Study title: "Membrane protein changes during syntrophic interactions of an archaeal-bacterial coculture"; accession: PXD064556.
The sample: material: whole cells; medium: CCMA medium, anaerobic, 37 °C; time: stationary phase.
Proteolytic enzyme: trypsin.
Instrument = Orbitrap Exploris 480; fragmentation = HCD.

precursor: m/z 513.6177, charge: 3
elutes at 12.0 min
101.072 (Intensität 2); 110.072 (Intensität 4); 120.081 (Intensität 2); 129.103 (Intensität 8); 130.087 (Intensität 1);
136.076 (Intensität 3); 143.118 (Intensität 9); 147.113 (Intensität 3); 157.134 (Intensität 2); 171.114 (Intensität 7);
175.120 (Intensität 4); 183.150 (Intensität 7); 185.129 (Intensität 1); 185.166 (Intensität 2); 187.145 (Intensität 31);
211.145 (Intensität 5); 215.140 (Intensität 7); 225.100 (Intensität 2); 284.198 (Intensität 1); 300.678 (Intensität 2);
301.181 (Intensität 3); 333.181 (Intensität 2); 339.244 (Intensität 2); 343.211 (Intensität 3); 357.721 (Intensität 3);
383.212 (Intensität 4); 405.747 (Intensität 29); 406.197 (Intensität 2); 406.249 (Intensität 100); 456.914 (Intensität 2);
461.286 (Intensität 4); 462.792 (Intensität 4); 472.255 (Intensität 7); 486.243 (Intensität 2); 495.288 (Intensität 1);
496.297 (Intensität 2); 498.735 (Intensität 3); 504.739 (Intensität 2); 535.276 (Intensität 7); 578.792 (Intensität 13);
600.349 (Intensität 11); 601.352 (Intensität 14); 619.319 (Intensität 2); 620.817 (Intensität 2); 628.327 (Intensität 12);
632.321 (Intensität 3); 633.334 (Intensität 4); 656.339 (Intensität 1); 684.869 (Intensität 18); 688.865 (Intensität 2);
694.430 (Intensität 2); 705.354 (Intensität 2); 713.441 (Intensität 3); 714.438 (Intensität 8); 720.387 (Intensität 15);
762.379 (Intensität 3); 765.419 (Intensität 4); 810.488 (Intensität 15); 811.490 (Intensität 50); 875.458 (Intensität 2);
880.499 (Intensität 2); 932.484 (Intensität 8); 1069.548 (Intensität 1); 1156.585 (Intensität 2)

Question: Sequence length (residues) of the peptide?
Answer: The peptide is 15 residues long.

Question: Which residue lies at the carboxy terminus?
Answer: K, lysine.

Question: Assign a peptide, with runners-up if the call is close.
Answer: VAIVSHGLEGDTGRK [0.99]

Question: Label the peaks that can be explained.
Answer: H immonium 110.072, y1-H2O 129.103, y1-NH3 130.087, a2 143.118, y1 147.113, b2 171.114, b3 284.198, y3-NH3 343.211, y13+++ 456.914, y4 461.286, y10++ 535.276, y11++ 578.792, y12-H2O++ 619.319, y12++ 628.327, y6 633.334, y13++ 684.869, y14++ 720.387, y7 762.379, y8 875.458, y9 932.484, y10 1069.548, y11 1156.585